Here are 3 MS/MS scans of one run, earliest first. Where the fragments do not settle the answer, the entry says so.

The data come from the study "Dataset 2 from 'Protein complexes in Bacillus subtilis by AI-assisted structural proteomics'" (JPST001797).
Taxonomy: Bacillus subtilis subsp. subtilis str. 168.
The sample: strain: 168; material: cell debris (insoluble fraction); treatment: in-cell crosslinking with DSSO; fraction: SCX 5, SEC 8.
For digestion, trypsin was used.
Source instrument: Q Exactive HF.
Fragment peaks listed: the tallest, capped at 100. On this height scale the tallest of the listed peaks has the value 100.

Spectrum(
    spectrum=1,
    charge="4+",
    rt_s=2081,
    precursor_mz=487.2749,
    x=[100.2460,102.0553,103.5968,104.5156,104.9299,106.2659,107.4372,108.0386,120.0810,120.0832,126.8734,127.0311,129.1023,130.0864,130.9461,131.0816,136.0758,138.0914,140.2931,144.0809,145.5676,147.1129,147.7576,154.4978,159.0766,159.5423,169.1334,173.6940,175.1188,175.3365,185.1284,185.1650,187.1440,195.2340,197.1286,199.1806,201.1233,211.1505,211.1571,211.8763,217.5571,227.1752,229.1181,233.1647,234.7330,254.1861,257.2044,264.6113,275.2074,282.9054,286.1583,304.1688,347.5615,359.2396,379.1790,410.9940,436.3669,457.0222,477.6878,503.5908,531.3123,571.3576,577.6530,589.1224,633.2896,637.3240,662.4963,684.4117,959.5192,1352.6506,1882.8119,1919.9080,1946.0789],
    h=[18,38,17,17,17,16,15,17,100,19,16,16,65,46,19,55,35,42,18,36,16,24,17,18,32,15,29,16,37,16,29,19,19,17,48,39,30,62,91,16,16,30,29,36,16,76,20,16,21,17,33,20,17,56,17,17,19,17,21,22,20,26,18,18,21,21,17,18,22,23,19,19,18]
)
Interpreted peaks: -
Best match: no reliable match
Measured neutral mass: 1945.070 Da

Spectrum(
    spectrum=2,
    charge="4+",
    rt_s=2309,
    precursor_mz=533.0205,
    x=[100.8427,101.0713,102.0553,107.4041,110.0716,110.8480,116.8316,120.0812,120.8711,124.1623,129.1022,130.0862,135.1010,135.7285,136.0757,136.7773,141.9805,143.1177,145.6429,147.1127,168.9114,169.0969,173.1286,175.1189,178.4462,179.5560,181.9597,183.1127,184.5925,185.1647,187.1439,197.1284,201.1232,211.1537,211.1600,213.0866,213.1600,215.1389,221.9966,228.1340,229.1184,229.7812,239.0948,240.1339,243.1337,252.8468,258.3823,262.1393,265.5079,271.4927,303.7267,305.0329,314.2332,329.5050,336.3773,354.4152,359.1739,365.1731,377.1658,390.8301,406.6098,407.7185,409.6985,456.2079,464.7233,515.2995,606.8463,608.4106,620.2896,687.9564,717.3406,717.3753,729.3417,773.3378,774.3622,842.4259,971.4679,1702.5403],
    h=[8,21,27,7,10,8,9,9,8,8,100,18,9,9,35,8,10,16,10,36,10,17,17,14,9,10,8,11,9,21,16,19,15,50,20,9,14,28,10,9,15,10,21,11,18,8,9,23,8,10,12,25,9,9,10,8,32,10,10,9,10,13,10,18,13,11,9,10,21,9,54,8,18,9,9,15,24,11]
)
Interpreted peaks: 147.1127 (y(1)), 262.1393 (y(2)), 377.1658 (y(3)), 620.2896 (y(6)), 717.3406 (y(7)), 359.1739 (y(7)(2+)), 409.6985 (y(8)(2+)), 729.3417 (b(6)), 365.1731 (b(6)(2+)), 842.4259 (b(7)), 971.4679 (b(8)), 129.1022 (y(1)-H2O), 130.0862 (y(1)-NH3), 464.7233 (y(9)-H2O(2+)), 240.1339 (internal PAA), 456.2079 (internal PAATD), 101.0713 (imm. Q), 102.0553 (imm. E)
Best match: LKEENDLELVQTPAATDDK (prob. 0.98)
Calculated monoisotopic mass: 2128.0536 Da
Organism: Bacillus subtilis
Measured neutral mass: 2128.053 Da
Residues the ladder does not order: L1-D6, L9-Q11, A14-T16

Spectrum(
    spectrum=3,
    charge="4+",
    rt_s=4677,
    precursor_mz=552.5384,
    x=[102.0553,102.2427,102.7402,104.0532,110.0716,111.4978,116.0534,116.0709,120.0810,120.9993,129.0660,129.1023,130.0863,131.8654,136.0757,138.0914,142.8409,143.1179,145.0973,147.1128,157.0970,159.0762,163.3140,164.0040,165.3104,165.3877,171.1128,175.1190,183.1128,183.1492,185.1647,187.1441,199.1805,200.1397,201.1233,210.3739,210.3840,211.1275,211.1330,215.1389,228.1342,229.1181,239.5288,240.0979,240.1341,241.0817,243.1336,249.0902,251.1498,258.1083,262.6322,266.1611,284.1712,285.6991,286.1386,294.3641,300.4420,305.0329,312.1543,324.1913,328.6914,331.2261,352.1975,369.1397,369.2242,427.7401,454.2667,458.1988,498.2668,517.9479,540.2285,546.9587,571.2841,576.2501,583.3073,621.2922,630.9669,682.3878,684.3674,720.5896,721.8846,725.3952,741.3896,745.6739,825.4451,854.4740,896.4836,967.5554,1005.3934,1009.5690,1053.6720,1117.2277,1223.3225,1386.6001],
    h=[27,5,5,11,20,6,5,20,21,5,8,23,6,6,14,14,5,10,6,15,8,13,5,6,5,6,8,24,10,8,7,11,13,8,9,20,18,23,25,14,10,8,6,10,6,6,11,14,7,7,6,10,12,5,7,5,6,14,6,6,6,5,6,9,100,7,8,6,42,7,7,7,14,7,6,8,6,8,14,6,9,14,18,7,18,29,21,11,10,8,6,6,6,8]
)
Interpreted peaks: 175.1190 (y(1)), 369.2242 (y(3)), 498.2668 (y(4)), 725.3952 (y(6)), 458.1988 (b(4)), 571.2841 (b(5)), 684.3674 (b(6)), 741.3896 (b(7)), 854.4740 (b(8)), 427.7401 (b(8)(2+)), 967.5554 (b(9)), 352.1975 (y(3)-NH3), 159.0762 (a(2)), 102.0553 (imm. E)
Best match: DADRIIGLLEQEENIEPPR (prob. 0.99)
Calculated monoisotopic mass: 2206.1230 Da
Organism: Bacillus subtilis
Measured neutral mass: 2206.124 Da
Residues the ladder does not order: D1-R4, E10-E13, N14-I15